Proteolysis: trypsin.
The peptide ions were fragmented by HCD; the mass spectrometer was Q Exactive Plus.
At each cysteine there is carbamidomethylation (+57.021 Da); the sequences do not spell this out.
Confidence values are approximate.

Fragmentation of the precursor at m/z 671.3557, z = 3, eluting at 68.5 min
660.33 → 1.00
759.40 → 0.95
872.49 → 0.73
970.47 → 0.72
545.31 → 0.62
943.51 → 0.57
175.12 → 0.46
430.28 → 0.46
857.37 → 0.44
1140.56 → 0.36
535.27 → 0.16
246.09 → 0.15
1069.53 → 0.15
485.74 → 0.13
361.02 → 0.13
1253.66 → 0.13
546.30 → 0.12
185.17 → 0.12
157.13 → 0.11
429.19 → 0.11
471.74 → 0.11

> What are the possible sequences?
- KHVFDDDIVALVDDALAR | very strong, 99%

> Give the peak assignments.
175.12 y1; 430.28 y4; 545.31 y5; 660.33 y6; 759.40 y7; 872.49 y8; 943.51 y9; 857.37 b7; 429.19 b7^2; 970.47 b8; 485.74 b8^2; 1069.53 b9; 535.27 b9^2; 1140.56 b10; 1253.66 b11

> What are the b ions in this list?
b7, b8, b9, b10 and b11.